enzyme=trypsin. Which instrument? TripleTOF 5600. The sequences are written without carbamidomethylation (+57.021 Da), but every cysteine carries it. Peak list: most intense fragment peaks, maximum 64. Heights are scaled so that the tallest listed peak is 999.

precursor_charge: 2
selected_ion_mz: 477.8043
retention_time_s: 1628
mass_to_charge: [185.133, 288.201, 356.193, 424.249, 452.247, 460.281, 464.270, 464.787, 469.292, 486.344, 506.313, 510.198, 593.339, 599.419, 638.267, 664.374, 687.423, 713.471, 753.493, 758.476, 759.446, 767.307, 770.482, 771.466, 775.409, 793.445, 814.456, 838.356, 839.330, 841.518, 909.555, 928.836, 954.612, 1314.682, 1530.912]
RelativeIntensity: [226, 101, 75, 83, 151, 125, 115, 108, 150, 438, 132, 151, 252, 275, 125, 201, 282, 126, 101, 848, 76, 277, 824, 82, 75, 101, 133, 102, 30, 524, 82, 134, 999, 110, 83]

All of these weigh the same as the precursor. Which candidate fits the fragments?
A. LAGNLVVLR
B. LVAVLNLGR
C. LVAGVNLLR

Answer: A, LAGNLVVLR.

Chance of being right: 0.99
Fragment assignments:
185.133: b2
288.201: y2
356.193: b4
452.247: b5-NH3
469.292: b5
486.344: y4
599.419: y5
713.471: y6
770.482: y7
841.518: y8
954.612: precursor